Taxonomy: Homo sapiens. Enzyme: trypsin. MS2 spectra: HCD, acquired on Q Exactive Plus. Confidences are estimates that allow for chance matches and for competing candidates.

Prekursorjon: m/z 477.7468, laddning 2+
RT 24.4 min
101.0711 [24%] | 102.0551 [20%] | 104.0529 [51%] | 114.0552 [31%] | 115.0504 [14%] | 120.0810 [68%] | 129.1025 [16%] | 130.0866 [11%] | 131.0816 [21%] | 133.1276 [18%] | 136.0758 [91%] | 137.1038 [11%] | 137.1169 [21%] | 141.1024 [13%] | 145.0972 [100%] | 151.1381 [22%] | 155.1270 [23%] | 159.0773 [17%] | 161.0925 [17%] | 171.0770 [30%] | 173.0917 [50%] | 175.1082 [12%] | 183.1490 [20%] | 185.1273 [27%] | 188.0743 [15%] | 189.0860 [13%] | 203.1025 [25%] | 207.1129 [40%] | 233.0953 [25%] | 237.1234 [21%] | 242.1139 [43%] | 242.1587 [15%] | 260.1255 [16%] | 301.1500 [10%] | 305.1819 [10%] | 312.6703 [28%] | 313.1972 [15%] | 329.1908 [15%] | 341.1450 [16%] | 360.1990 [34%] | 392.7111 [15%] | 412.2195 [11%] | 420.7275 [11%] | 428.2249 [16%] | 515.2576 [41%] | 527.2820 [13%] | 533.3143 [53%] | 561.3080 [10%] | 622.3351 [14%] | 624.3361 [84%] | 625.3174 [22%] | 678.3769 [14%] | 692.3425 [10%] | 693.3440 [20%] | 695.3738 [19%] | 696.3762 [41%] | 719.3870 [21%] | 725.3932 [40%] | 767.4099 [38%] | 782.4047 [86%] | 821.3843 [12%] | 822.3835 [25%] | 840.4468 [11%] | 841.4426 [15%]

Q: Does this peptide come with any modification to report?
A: Yes, list oxidation on M5 and a SILAC label on K9.

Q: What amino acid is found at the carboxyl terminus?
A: Lysine, written K.

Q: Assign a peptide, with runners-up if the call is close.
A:
- TAGAM(ox)QVEK(+4)	probable, 95%

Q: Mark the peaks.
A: 101.0711 is imm. Q, 102.0551 is imm. E, 104.0529 is imm. M, 133.1276 is y1-H2O, 145.0972 is a2, 151.1381 is y1, 173.0917 is b2, 301.1500 is b4, 725.3932 is y6, 782.4047 is y7

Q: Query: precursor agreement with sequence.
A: The expected m/z is 477.7468, making the error +0.1 ppm.